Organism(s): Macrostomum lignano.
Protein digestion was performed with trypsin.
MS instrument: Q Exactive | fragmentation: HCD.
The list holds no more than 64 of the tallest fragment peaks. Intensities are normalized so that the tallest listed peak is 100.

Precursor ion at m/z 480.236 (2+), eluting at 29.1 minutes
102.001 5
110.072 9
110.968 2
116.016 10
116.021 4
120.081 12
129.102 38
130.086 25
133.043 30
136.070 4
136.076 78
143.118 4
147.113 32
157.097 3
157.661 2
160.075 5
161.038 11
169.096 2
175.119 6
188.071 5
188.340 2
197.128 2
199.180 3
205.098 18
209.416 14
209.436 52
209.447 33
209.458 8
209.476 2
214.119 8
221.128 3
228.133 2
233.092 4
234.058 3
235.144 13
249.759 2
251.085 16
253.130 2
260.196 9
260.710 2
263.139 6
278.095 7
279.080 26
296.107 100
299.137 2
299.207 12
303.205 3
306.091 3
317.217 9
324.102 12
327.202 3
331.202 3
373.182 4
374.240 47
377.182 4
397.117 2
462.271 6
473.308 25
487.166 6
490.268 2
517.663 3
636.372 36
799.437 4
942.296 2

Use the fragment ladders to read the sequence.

For precursor m/z 480.236 and charge 2+: neutral mass 958.457 Da.

Reading from the C-terminal end, the y series starts at water plus a proton (19.018):
y1 147.113: +128.095 = K
y2 260.196: +113.083 = L/I
y3 317.217: +57.021 = G
y4 374.240: +57.023 = G
y5 473.308: +99.068 = V
y6 636.372: +163.064 = Y
y7 799.437: +163.065 = Y
Taking the last y ion from MH+ leaves 160.03 = C(+57.02)

b series, N-terminal end first, starting from the mass of a proton (1.007):
b2 324.102: +323.095 = a mass that would fit C(+57.02) + Y
b3 487.166: +163.064 = Y

Sequence matched: C[+57.0215]YYVGGLK (theoretical mass 958.458 Da). The steps do not tell L from I, so the letters chosen there are not shown by the ladders.

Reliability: confident, 99%
Peak labels:
y1-H2O 129.10
y1-NH3 130.09
a1 133.04
imm Y 136.08
y1 147.11
VG internal 157.10
VGG internal 214.12
GGL internal 228.13
YV-CO internal 235.14
y2 260.20
YV internal 263.14
a2 296.11
y3-H2O 299.21
b2-H2O 306.09
y3 317.22
b2 324.10
VGGL internal 327.20
y4 374.24
YVGG internal 377.18
y5 473.31
b3 487.17
y6 636.37
y7 799.44